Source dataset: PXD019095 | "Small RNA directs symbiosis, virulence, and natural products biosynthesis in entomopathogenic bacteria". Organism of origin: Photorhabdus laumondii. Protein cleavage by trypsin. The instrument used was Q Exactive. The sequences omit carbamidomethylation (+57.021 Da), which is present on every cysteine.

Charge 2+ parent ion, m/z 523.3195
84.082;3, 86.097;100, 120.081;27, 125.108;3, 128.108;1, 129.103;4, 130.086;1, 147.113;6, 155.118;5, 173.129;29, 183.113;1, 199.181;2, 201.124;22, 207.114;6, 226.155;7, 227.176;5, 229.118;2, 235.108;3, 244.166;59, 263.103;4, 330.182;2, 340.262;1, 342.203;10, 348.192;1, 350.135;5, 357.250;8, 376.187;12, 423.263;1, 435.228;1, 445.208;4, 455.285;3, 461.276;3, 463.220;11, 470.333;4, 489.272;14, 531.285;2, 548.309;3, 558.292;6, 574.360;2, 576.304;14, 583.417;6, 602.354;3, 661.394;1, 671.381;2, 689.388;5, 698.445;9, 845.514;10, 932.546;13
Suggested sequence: LSFDILIPK
Reliability: 99%
Precursor error: +2.4 ppm; Backbone bonds with an ion: 8 of 8; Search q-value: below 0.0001; Source protein: Ribonuclease R (rnr, A0A6L9JSF0); Position in protein: 172-180; Protein's organism: Photorhabdus laumondii; Neutral mass: 1044.624 Da; Order not shown by the fragments: none
Fragment assignments:
* 147.113 = y1
* 244.166 = y2
* 357.250 = y3
* 470.333 = y4
* 583.417 = y5
* 698.445 = y6
* 845.514 = y7
* 423.263 = y7^2+
* 932.546 = y8
* 201.124 = b2
* 348.192 = b3
* 463.220 = b4
* 576.304 = b5
* 689.388 = b6
* 129.103 = y1-H2O
* 130.086 = y1-NH3
* 226.155 = y2-H2O
* 183.113 = b2-H2O
* 330.182 = b3-H2O
* 445.208 = b4-H2O
* 558.292 = b5-H2O
* 671.381 = b6-H2O
* 173.129 = a2
* 435.228 = a4
* 548.309 = a5
* 661.394 = a6
* 199.181 = IL-CO internal
* 207.114 = SF-CO internal
* 227.176 = IL internal
* 229.118 = DI internal
* 235.108 = SF internal
* 263.103 = FD internal
* 340.262 = ILI internal
* 342.203 = DIL internal
* 350.135 = SFD internal
* 376.187 = FDI internal
* 455.285 = DILI internal
* 489.272 = FDIL internal
* 84.082 = Imm-K-NH3
* 86.097 = Imm-L/I
* 120.081 = Imm-F